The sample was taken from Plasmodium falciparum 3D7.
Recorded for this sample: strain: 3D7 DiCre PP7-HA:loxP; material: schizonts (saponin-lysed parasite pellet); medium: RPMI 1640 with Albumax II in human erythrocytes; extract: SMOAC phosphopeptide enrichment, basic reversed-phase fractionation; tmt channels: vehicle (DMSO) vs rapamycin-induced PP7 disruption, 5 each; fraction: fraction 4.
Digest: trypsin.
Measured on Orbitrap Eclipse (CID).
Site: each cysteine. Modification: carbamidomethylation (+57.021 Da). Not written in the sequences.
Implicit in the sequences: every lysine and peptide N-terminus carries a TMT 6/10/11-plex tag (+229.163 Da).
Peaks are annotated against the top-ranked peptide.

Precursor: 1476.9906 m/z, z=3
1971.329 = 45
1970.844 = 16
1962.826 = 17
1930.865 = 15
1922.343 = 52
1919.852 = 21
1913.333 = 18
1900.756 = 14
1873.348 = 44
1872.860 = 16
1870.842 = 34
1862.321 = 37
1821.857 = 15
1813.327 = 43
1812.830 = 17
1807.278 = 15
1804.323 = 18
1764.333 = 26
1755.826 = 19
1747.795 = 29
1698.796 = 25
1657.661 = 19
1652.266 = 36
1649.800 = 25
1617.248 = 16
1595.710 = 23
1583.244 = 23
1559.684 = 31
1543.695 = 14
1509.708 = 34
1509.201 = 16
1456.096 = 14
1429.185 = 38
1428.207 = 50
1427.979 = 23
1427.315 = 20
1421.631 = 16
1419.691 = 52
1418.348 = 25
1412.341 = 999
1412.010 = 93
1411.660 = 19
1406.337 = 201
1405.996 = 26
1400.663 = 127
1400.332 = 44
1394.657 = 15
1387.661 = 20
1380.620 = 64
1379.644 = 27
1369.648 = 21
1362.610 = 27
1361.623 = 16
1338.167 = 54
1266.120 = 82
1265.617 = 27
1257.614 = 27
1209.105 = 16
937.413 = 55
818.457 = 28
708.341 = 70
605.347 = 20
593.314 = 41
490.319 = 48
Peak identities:
y2	490.319
b3	593.314
y3	605.347
b4	708.341
y5	818.457
b20^2	1265.617
b10-H2O	1361.623
b10-NH3	1362.610
Likeliest peptide: TFDDNNNLTDNTPLINRLNDENNEFS[Phospho]S[Phospho]NNVDNK, 35%; else TFDDNNNLTDNT[Phospho]PLINRLNDENNEFS[Phospho]SNNVDNK, 25%; else TFDDNNNLTDNT[Phospho]PLINRLNDENNEFSS[Phospho]NNVDNK, 20%; else TFDDNNNLT[Phospho]DNT[Phospho]PLINRLNDENNEFSSNNVDNK, 5%; else something else, 15%
These differ only in where the modification sits.
Protein match: DNA topoisomerase 2 (PF3D7_1433500, Q8ILC8)
Position in protein: 1300-1332
Precursor neutral mass: 4427.950 Da